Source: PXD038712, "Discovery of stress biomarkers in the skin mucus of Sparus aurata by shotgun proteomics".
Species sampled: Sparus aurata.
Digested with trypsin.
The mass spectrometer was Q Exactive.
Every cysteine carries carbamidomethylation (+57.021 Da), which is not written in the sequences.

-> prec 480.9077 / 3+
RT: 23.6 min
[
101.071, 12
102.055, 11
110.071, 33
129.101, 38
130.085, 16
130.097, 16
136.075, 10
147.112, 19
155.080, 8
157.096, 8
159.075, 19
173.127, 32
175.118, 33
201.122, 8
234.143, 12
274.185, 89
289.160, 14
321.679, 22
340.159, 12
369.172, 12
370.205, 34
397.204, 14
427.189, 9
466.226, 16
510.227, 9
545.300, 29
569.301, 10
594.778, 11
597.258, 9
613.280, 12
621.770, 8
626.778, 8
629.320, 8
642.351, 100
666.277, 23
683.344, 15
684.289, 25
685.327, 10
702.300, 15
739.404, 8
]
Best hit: TTHSTSSPPGVDVR 99%
PTMs: none; Explained intensity: 64%; Bond coverage: 7 of 13; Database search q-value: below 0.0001; Species: Sparus aurata
Ions assigned:
175.12	y1 +R
274.19	y2 +V
545.30	y5 +GVD
642.35	y6 +P
321.68	y6 2+
739.40	y7 +P
370.21	y7 2+
340.16	b3 +TTH
427.19	b4 +S
702.30	b7 +TSS
510.23	b5-H2O
597.26	b6-H2O
684.29	b7-H2O
129.10	internal GV-CO
155.08	internal PG
157.10	internal GV
369.17	internal SSPP
466.23	internal PPGVD
110.07	Imm-H